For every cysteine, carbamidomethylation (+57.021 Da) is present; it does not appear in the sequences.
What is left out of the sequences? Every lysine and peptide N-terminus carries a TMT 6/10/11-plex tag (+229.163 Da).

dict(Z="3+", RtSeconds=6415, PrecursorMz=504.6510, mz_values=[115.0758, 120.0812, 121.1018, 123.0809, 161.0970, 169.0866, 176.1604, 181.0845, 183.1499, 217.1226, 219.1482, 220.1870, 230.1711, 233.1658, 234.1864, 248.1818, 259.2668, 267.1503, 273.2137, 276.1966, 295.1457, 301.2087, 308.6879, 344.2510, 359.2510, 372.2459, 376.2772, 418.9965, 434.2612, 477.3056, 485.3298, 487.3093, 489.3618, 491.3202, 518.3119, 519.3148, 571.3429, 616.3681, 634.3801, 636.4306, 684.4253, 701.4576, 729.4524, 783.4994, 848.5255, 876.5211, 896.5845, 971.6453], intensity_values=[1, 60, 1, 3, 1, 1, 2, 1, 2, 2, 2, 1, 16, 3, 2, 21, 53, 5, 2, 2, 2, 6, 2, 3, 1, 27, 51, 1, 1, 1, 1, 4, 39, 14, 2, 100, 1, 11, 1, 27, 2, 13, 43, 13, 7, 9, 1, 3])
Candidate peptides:
1) AAFPLFFIK	near certain, 99%
Theoretical neutral mass: 1510.9318 Da
Error: -0.4 ppm
Matched intensity: 79%
Backbone bonds with an ion: 8 of 8
Source protein: 14.7 kDa ribonuclease H-like protein (rnhA, P54162)
Measured neutral mass: 1510.931 Da
Fragment assignments: 120.0812 = imm. F | 230.1711 = tag ion | 267.1503 = int. FF-CO | 273.2137 = a1+ | 295.1457 = int. FF | 301.2087 = b1+ | 344.2510 = a2+ | 359.2510 = y1-NH3+ | 372.2459 = b2+ | 376.2772 = y1+ | 489.3618 = y2+ | 491.3202 = a3+ | 519.3148 = b3+ | 616.3681 = b4+ | 636.4306 = y3+ | 701.4576 = a5+ | 729.4524 = b5+ | 783.4994 = y4+ | 848.5255 = a6+ | 876.5211 = b6+ | 896.5845 = y5+

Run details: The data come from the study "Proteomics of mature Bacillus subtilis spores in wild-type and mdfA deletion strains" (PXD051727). Sample: Bacillus subtilis PY79. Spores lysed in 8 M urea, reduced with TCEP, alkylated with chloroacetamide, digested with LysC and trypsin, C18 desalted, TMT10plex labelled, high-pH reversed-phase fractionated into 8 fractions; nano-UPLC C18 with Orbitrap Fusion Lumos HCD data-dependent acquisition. Sample conditions: strain: PY79; material: mature spores; extract: high pH reversed-phase peptide fraction; fraction: 8. The proteins were cleaved with trypsin.